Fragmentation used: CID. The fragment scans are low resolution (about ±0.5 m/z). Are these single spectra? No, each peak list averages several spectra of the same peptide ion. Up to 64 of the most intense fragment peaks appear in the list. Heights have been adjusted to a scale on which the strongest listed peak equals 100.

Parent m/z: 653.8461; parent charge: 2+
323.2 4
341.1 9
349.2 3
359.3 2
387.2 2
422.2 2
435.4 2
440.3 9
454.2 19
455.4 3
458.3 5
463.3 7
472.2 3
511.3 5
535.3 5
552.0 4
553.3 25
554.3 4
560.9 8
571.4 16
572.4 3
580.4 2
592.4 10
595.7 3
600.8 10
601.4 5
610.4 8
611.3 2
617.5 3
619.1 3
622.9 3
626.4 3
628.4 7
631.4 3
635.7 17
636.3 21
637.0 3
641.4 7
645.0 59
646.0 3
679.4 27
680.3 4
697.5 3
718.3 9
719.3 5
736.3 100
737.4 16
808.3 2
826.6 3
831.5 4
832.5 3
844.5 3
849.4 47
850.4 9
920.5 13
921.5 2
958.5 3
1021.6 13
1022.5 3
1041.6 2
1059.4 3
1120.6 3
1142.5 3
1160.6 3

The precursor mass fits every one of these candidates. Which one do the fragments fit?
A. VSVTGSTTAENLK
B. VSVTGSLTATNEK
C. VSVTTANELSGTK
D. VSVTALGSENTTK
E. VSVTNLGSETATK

D (VSVTALGSENTTK).

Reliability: 0.99
Peak annotations: 349.2 y3+ | 359.3 a4+ | 387.2 b4+ | 440.3 b5-H2O+ | 458.3 b5+ | 463.3 y4+ | 511.3 y10++ | 553.3 b6-H2O+ | 554.3 b6-H2O+ 13C | 560.9 y11++ | 571.4 b6+ | 572.4 b6+ 13C | 592.4 y5+ | 610.4 b7-H2O+ | 611.3 b7-H2O+ 13C | 628.4 b7+ | 645.0 precursor-H2O++ | 679.4 y6+ | 680.3 y6+ 13C | 697.5 b8-H2O+ | 718.3 y7-H2O+ | 736.3 y7+ | 737.4 y7+ 13C | 831.5 y8-H2O+ | 844.5 b9+ | 849.4 y8+ | 850.4 y8+ 13C | 920.5 y9+ | 921.5 y9+ 13C | 958.5 b10+ | 1021.6 y10+ | 1022.5 y10+ 13C | 1041.6 b11-H2O+ | 1120.6 y11+ | 1160.6 b12+